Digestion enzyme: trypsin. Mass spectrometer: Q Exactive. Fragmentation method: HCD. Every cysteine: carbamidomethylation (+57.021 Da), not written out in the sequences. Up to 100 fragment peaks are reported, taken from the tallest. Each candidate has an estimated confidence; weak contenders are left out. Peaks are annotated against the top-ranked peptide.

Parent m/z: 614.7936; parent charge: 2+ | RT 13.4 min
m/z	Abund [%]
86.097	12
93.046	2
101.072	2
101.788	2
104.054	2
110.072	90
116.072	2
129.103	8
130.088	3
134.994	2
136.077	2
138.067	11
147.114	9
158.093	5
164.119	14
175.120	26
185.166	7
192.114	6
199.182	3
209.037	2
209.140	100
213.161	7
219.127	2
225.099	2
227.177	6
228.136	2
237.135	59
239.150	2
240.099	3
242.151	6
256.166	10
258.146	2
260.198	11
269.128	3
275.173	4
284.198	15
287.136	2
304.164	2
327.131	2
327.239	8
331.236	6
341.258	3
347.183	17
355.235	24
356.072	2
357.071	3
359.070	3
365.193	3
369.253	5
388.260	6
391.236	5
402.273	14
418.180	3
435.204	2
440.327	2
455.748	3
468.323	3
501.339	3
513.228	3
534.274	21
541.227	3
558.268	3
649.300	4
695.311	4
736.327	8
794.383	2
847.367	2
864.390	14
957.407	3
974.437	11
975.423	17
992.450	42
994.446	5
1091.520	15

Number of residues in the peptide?
The peptide is 10 residues long.

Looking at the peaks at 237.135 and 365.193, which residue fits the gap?
Observed difference: 128.058. Matching residue: glutamine (Q). Residue mass: 128.059.

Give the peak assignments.
| m/z | ion |
|---|---|
| 175.120 | y1 +R |
| 304.164 | y2 +E |
| 435.204 | y3 +M |
| 534.274 | y4 +V |
| 649.300 | y5 +D |
| 736.327 | y6 +S |
| 864.390 | y7 +Q |
| 992.450 | y8 +Q |
| 1091.520 | y9 +V |
| 237.135 | b2 +HV |
| 365.193 | b3 +Q |
| 695.311 | b6 +QSD |
| 794.383 | b7 +V |
| 158.093 | y1-NH3 |
| 287.136 | y2-NH3 |
| 418.180 | y3-NH3 |
| 847.367 | y7-NH3 |
| 974.437 | y8-H2O |
| 975.423 | y8-NH3 |
| 219.127 | b2-H2O |
| 347.183 | b3-H2O |
| 209.140 | a2 |
| 228.136 | internal VQ |
| 101.072 | Imm-Q |
| 104.054 | Imm-M |
| 110.072 | Imm-H |

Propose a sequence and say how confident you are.
HVQQSDVMER - 99%

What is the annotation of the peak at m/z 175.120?
The peak at m/z 175.120 is assigned to y1, which represents the last residue (R), charge 1+.

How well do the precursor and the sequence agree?
The error is +4.9 ppm relative to the theoretical m/z of 614.7906.

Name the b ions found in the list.
b2, b3, b6 and b7.

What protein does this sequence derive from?
Uncharacterized protein (kuste3558, Q1Q2S9, Kuenenia stuttgartiensis), residues 208 to 217; it is shared, with other genes numbering 2.